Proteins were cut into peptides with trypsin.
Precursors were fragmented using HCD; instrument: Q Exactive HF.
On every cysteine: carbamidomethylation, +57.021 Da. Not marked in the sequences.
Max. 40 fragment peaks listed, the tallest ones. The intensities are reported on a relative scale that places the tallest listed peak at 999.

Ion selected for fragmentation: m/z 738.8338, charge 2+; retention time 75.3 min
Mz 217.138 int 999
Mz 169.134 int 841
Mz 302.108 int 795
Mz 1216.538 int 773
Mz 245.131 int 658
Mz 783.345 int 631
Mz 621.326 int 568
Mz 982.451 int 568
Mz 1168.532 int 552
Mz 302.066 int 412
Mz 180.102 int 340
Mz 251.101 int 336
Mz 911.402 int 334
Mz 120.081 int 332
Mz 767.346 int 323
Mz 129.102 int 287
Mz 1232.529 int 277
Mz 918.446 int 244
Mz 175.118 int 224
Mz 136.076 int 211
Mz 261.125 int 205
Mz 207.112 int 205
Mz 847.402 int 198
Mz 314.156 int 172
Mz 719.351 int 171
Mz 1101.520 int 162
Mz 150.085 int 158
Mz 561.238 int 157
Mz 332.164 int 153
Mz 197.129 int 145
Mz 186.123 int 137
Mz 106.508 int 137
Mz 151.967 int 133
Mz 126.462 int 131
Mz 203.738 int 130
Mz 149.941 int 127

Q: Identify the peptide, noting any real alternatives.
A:
#1 IMSYAQGFEQM(+15.99)R	near certain, 99%

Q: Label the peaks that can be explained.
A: 120.08: imm. F; 136.08: imm. Y; 175.12: y1; 217.14: a2; 245.13: b2; 314.16: b3-H2O; 332.16: b3; 561.24: y4-H2O; 783.35: y6; 847.40: y7-CH4SO; 911.40: y7; 918.45: y8-CH4SO; 982.45: y8; 1168.53: y10-CH4SO; 1232.53: y10

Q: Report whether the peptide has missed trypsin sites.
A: None.

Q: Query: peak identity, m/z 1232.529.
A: The m/z 1232.529 peak is y10, meaning the last 10 residues (SYAQGFEQMR), charge 1+.

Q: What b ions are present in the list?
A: b2 and b3.

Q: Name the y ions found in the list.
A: y1, y6, y7, y8 and y10.